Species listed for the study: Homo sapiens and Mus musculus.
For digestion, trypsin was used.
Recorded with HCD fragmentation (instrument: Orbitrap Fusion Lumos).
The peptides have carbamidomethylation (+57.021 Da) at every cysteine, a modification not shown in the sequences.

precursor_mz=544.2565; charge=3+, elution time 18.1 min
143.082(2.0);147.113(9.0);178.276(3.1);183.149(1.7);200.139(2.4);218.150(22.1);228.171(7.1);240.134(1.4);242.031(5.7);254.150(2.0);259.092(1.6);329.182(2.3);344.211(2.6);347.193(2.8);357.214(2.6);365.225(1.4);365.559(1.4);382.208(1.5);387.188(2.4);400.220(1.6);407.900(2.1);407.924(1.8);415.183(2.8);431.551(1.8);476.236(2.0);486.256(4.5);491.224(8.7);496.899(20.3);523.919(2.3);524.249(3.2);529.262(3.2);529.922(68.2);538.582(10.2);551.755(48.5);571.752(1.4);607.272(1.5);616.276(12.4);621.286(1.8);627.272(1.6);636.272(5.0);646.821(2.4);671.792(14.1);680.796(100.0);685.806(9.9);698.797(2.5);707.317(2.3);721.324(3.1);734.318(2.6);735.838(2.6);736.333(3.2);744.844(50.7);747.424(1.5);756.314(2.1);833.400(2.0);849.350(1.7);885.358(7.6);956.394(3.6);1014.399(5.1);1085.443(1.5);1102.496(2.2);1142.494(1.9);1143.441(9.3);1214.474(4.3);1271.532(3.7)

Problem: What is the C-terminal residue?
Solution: Lysine (K)

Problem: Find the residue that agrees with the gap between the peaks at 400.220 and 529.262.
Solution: Observed 129.042, residue mass 129.043, matched to glutamate (E).

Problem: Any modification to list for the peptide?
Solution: Affirmative: carbamylation on the N-terminus.

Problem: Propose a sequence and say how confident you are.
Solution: (carb)-VKEEPRDEEEEAK
P(correct): 0.85

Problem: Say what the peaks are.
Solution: y11^2 at 680.796, y12^2 at 744.844, y9^2 at 551.755, y2 at 218.150, y12^3 at 496.899, y11-H2O^2 at 671.792, y10^2 at 616.276, precursor-NH3^3 at 538.582, y1 at 147.113, b4 at 529.262, y12-NH3^2 at 736.333, y3 at 347.193, y12-H2O^2 at 735.838, y6 at 734.318, b11-NH3^2 at 698.797, int KEE at 387.188, y2-H2O at 200.139, b11^2 at 707.317, y3-H2O at 329.182, y9 at 1102.496, int PRDEEE at 756.314, y4 at 476.236, b2-NH3 at 254.150, b1 at 143.082, y7 at 849.350, int PRDEE at 627.272, b3 at 400.220, int EE at 259.092, y10-H2O^2 at 607.272, b3-H2O at 382.208